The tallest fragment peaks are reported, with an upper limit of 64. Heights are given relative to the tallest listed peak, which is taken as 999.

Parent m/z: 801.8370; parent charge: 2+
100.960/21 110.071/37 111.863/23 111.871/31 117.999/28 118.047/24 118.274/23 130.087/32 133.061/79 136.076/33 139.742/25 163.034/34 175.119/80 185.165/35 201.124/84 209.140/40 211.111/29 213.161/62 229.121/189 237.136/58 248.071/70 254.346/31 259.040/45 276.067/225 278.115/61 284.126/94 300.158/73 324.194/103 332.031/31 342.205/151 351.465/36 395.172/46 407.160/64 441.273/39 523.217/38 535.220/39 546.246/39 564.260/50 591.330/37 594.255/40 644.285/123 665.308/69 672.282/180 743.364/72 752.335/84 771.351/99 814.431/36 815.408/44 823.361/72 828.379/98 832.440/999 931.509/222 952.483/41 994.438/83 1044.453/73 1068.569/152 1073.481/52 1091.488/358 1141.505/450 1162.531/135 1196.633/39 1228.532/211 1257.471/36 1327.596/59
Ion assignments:
175.12	y1
564.26	y5
665.31	y6
828.38	y7
1044.45	y9
1141.51	y10
1228.53	y11
1327.60	y12
276.07	b2
546.25	y5-H2O
248.07	a2
136.08	immonium Y
Best match: DC[Carbamidomethyl]VSPSEYTAAC[Carbamidomethyl]SR
ID confidence: very strong
Formula: C63H99N19O26S2 | Share of listed intensity explained: 24% | Bonds covered: 8 of 13 | Protein's organism: Homo sapiens | Order taken from the database: D1-C2, S6-E7, A10-S13

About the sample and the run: Taxon: Homo sapiens. Recorded for this sample: strain: RKO; material: cell lysate; health: colorectal cancer; treatment: vehicle (DMSO). Proteins were proteolysed with trypsin. The fragmentation method was HCD, and the measurements were made on Orbitrap Fusion Lumos.